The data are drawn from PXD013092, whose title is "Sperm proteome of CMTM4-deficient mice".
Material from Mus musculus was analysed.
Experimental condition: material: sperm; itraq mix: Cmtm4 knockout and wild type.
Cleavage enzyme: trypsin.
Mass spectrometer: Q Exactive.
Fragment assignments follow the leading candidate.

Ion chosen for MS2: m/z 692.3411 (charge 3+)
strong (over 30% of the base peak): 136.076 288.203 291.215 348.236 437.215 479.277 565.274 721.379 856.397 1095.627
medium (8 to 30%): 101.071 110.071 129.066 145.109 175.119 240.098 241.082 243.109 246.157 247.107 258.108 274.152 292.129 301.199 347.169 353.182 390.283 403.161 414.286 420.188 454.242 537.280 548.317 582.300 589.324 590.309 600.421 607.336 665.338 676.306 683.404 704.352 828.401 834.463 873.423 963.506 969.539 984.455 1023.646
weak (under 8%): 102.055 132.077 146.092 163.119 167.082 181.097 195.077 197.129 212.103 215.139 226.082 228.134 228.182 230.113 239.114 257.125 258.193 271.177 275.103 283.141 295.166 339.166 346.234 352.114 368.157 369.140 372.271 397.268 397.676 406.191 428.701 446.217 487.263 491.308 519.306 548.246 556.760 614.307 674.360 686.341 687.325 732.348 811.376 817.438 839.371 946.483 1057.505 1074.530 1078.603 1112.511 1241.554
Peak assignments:
* 101.071 = immonium Q
* 102.055 = immonium E
* 136.076 = immonium Y
* 145.109 = tag ion
* 228.134 = LN internal
* 230.113 = QE-CO internal
* 240.098 = QE-H2O internal
* 243.109 = NQ internal
* 246.157 = a1
* 257.125 = QQ internal
* 258.108 = QE internal
* 274.152 = b1
* 291.215 = y1
* 292.129 = YQ internal
* 348.236 = y2
* 420.188 = YQQ internal
* 437.215 = b2
* 479.277 = y3
* 537.280 = a3
* 548.246 = b3-NH3
* 565.274 = b3
* 589.324 = y4-H2O
* 590.309 = y4-NH3
* 607.336 = y4
* 676.306 = b4-NH3
* 686.341 = prec-H2O+++
* 704.352 = y5-NH3
* 721.379 = y5
* 817.438 = y6-NH3
* 828.401 = a5
* 834.463 = y6
* 839.371 = b5-NH3
* 856.397 = b5
* 946.483 = y7-NH3
* 963.506 = y7
* 984.455 = b6
* 1074.530 = y8-NH3
* 1112.511 = b7
* 1241.554 = b8
Possible identities: {"[+144.1021]-EYQQYQQELNQMGK[+144.1021]": 0.99}
Formula: C84[13C]6H139N23[15N]2O29S
Monoisotopic mass: 2074.0033 Da
Intensity explained: 59%
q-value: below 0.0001
Observed mass: 2074.001 Da
Order taken from the database: Q4-Y5